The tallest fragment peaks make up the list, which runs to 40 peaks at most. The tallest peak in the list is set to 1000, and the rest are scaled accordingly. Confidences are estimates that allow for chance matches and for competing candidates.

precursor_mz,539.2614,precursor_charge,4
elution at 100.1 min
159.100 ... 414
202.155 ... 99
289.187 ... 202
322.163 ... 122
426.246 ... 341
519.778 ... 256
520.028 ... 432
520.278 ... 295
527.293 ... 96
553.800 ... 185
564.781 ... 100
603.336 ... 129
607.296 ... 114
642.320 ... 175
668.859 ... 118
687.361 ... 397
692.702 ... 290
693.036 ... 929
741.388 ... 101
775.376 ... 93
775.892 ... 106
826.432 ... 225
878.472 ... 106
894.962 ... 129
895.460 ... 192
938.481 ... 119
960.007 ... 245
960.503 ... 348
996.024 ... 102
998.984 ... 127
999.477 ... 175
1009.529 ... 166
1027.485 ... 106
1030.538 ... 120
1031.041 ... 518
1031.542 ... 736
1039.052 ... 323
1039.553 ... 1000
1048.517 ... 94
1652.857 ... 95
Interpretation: LC[Carbamidomethyl]IEHVEEHGLDVDGIYR, 60%
Precursor neutral mass: 2153.016 Da
Assigned peaks:
159.100 ... 414 (z1)
202.155 ... 99 (?)
289.187 ... 202 (?)
322.163 ... 122 (z2)
426.246 ... 341 (?)
519.778 ... 256 (?)
520.028 ... 432 (?)
520.278 ... 295 (?)
527.293 ... 96 (?)
553.800 ... 185 (?)
564.781 ... 100 (z10++)
603.336 ... 129 (?)
607.296 ... 114 (z5)
642.320 ... 175 (?)
668.859 ... 118 (?)
687.361 ... 397 (?)
692.702 ... 290 (?)
693.036 ... 929 (?)
741.388 ... 101 (?)
775.376 ... 93 (?)
775.892 ... 106 (?)
826.432 ... 225 (?)
878.472 ... 106 (?)
894.962 ... 129 (?)
895.460 ... 192 (?)
938.481 ... 119 (?)
960.007 ... 245 (?)
960.503 ... 348 (?)
996.024 ... 102 (?)
998.984 ... 127 (c17++)
999.477 ... 175 (c17++ M+1)
1009.529 ... 166 (?)
1027.485 ... 106 (c8)
1030.538 ... 120 (?)
1031.041 ... 518 (?)
1031.542 ... 736 (?)
1039.052 ... 323 (?)
1039.553 ... 1000 (?)
1048.517 ... 94 (?)
1652.857 ... 95 (?)

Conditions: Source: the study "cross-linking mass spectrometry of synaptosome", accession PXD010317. The sample was sourced from Mus musculus. Recorded for this sample: run type: fraction series; strain: C57BL/6; material: hippocampus; extract: synaptosome fraction; treatment: DSSO cross-linking; fraction: SCX fraction 18. The peptides result from digestion with trypsin. Spectra were recorded on LTQ Orbitrap Elite using ETD fragmentation.